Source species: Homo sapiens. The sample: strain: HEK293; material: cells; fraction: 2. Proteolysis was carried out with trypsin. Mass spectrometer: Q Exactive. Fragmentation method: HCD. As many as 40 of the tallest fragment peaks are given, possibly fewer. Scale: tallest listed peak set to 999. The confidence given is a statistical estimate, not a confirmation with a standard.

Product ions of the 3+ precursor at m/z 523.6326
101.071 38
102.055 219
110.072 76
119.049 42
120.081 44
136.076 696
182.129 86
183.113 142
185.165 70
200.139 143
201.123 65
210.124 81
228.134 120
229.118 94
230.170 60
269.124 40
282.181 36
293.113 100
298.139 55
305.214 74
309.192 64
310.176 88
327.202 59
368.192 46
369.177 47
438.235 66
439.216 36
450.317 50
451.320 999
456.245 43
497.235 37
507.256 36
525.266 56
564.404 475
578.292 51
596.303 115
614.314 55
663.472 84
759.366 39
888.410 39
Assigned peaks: a1 (101.07), Imm-E (102.06), Imm-Y (136.08), a2 (200.14), int(VE-28) (201.12), b2-18 (210.12), b2 (228.13), int(VE) (229.12), int(YE) (293.11), tag ion (305.21), b3-18 (309.19), b3-17 (310.18), b3 (327.20), b4-18 (438.24), b4-17 (439.22), y1 (451.32), b4 (456.25), b5-18 (525.27), y2 (564.40), b6-18 (596.30), b6 (614.31), y3 (663.47), b7-18 (759.37), b8-18 (888.41)
Candidate peptides:
  QVVESAYEVIK(+304.21) - 0.99
Mods: a TMTpro tag on K11
Molecular formula: C65[13C]7H118N14[15N]2O22
Monoisotopic mass: 1567.8782 Da
Matched intensity: 81%
Source protein: L-lactate dehydrogenase A chain (LDHA, P00338)
Residues: 233-243
Species: Homo sapiens